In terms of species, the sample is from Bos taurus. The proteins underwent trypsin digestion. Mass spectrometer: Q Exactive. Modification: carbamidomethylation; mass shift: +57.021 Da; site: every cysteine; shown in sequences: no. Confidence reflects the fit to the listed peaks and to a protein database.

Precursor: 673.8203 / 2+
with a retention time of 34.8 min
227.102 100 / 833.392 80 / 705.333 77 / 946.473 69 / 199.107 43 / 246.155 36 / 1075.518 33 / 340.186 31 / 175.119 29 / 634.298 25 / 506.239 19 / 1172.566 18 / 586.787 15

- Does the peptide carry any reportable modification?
  Negative.

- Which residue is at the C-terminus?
  R (arginine).

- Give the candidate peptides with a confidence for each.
  1) SSPELQAQMEAR	99%

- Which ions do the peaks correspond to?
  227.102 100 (internal PE) / 833.392 80 (y7) / 705.333 77 (y6) / 946.473 69 (y8) / 199.107 43 (internal PE-CO) / 246.155 36 (y2) / 1075.518 33 (y9) / 340.186 31 (internal PEL) / 175.119 29 (y1) / 634.298 25 (y5) / 506.239 19 (y4) / 1172.566 18 (y10) / 586.787 15 (y10²⁺)

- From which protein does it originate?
  Phosphoribosylformylglycinamidine synthase (PFAS, F1N4K1), residues 1270 to 1281.